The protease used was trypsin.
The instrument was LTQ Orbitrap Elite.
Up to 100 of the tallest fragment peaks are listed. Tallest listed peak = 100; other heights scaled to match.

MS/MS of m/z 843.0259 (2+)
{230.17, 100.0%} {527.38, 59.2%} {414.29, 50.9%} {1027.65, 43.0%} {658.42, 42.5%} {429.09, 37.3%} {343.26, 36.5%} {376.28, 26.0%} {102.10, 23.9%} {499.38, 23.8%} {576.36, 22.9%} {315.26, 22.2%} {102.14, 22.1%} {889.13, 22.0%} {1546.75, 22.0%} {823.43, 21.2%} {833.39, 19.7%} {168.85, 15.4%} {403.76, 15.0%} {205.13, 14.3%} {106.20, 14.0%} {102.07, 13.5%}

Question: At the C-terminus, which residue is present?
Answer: Lysine, written K.

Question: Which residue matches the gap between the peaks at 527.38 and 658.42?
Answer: That is a gap of 131.04, so it matches methionine (M) (residue mass 131.04).

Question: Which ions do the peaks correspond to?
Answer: 376.28 y1 +K(tmt) | 576.36 y3 +AE | 1027.65 y7 | 343.26 b1 +(tmt)-I | 414.29 b2 +A | 527.38 b3 +L | 658.42 b4 +M | 315.26 a1 | 499.38 a3 | 230.17 tag ion

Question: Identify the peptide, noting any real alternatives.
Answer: (tmt)-IALMPLLQAEK(tmt)
Probability correct: 99%

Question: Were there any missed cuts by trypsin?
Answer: None were missed.

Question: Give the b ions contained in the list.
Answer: b1, b2, b3 and b4.

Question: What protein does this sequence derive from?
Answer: NADH dehydrogenase [ubiquinone] 1 alpha subcomplex subunit 13 (Yjefn3, A0ABK0LD16), residues 69 to 79; it is shared, with other genes numbering 2.